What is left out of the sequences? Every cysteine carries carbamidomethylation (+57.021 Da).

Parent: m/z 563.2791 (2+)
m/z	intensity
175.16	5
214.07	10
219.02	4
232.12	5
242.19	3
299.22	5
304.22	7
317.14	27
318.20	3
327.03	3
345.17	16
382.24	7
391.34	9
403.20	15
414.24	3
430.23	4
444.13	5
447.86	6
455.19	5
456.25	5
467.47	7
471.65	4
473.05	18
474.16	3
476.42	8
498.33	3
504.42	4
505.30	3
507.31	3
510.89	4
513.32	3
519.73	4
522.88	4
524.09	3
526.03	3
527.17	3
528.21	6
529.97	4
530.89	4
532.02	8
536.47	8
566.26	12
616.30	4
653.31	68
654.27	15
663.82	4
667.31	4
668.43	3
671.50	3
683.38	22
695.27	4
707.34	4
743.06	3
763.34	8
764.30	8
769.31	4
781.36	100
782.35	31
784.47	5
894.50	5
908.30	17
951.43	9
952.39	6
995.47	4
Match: SSGIQSYVER - 0.99
PTMs: none
Calculated monoisotopic mass: 1124.5462 Da
Explained intensity: 60%
Measured neutral mass: 1124.544 Da
Peak labels:
175.16	5	?
214.07	10	b3-H2O
219.02	4	?
232.12	5	b3
242.19	3	?
299.22	5	?
304.22	7	y2
317.14	27	a4
318.20	3	?
327.03	3	?
345.17	16	b4
382.24	7	?
391.34	9	y6^2
403.20	15	y3
414.24	3	?
430.23	4	?
444.13	5	?
447.86	6	?
455.19	5	b5-H2O
456.25	5	?
467.47	7	?
471.65	4	?
473.05	18	?
474.16	3	?
476.42	8	?
498.33	3	?
504.42	4	?
505.30	3	?
507.31	3	?
510.89	4	?
513.32	3	?
519.73	4	y9^2
522.88	4	?
524.09	3	?
526.03	3	?
527.17	3	?
528.21	6	?
529.97	4	?
530.89	4	?
532.02	8	?
536.47	8	?
566.26	12	y4
616.30	4	?
653.31	68	y5
654.27	15	y5 iso1
663.82	4	?
667.31	4	?
668.43	3	?
671.50	3	?
683.38	22	?
695.27	4	a7
707.34	4	?
743.06	3	?
763.34	8	y6-H2O
764.30	8	y6-NH3
769.31	4	?
781.36	100	y6
782.35	31	y6 iso1
784.47	5	?
894.50	5	y7
908.30	17	?
951.43	9	y8 or b9
952.39	6	?
995.47	4	?

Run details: Conditions of this sample: organism: Lotmaria passim; material: extracellular polymeric substances with extracellular vesicles from promastigotes; time: late-log phase; extract: 100,000 x g ultracentrifugation pellet, in-gel trypsin digest. For digestion, trypsin was used. Fragmentation was carried out by CID, with LTQ Orbitrap Velos as the instrument. Low-resolution MS/MS; allow 0.5 m/z on fragment masses.